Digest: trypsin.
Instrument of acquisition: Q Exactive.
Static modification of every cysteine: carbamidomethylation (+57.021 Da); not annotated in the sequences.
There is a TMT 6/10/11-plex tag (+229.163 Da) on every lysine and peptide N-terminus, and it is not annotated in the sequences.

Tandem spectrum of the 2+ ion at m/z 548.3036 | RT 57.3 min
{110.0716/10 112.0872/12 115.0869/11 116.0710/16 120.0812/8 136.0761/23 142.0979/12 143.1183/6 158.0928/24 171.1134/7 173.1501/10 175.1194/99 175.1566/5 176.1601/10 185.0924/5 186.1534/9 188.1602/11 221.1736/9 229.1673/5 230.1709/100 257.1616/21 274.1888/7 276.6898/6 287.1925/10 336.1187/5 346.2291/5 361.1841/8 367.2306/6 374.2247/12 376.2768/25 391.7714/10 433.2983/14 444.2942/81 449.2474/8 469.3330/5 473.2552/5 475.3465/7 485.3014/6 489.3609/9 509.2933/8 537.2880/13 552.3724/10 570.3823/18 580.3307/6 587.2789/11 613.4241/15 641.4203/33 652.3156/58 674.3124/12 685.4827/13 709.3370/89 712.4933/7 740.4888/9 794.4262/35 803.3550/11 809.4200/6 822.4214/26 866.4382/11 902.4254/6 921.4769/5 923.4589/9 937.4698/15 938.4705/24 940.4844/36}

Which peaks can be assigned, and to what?
175.1194 y1 | 274.1888 y2 | 444.2942 y4 | 809.4200 y7 | 287.1925 b1 | 374.2247 b2 | 537.2880 b3 | 652.3156 b4 | 709.3370 b5 | 822.4214 b6 | 158.0928 y1-NH3 | 257.1616 y2-NH3 | 346.2291 a2 | 509.2933 a3 | 794.4262 a6 | 143.1183 internal GI-CO | 171.1134 internal GI | 336.1187 internal YDG | 112.0872 imm(R-NH3) | 136.0761 imm(Y) | 230.1709 intact tag

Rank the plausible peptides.
1) GSYDGIVR [very high]

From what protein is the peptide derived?
Ribosome biogenesis protein YTM1 (YTM1, Q12024), residues 121 to 128.

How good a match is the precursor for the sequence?
Error in ppm: +0.3 (calculated m/z 548.3034).

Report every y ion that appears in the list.
y1, y2, y4 and y7.

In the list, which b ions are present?
b1, b2, b3, b4, b5 and b6.